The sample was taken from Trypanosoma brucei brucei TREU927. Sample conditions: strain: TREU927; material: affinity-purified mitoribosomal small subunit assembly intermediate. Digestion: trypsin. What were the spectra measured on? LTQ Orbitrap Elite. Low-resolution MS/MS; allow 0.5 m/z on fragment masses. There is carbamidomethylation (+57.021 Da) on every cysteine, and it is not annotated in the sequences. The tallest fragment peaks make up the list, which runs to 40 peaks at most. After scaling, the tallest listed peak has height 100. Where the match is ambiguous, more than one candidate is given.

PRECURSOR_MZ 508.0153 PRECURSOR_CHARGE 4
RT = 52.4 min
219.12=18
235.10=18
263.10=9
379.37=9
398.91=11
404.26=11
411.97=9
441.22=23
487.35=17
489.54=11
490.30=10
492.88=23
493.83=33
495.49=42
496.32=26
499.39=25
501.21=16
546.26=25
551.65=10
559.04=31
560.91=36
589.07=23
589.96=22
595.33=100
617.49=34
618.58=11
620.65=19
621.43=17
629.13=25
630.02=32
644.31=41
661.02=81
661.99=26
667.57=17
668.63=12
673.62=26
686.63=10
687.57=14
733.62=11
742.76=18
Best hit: VFADIYSLEEHLSLQHK (0.99)
Molecular formula: C93H141N23O28
Share of listed intensity explained: 37%
Bond coverage: 4 of 16
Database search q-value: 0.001
Protein's organism: Trypanosoma brucei
Observed mass: 2028.032 Da
Peak annotations:
219.12=18 "a2"
235.10=18 "unknown"
263.10=9 "unknown"
379.37=9 "unknown"
398.91=11 "unknown"
404.26=11 "unknown"
411.97=9 "unknown"
441.22=23 "unknown"
487.35=17 "unknown"
489.54=11 "unknown"
490.30=10 "unknown"
492.88=23 "unknown"
493.83=33 "unknown"
495.49=42 "y12^3+"
496.32=26 "unknown"
499.39=25 "unknown"
501.21=16 "unknown"
546.26=25 "b5"
551.65=10 "unknown"
559.04=31 "unknown"
560.91=36 "y9^2+"
589.07=23 "unknown"
589.96=22 "unknown"
595.33=100 "y15^3+ or y5-NH3"
617.49=34 "y10^2+"
618.58=11 "unknown"
620.65=19 "unknown"
621.43=17 "unknown"
629.13=25 "unknown"
630.02=32 "unknown"
644.31=41 "unknown"
661.02=81 "y11^2+"
661.99=26 "unknown"
667.57=17 "unknown"
668.63=12 "unknown"
673.62=26 "unknown"
686.63=10 "unknown"
687.57=14 "unknown"
733.62=11 "unknown"
742.76=18 "y12^2+"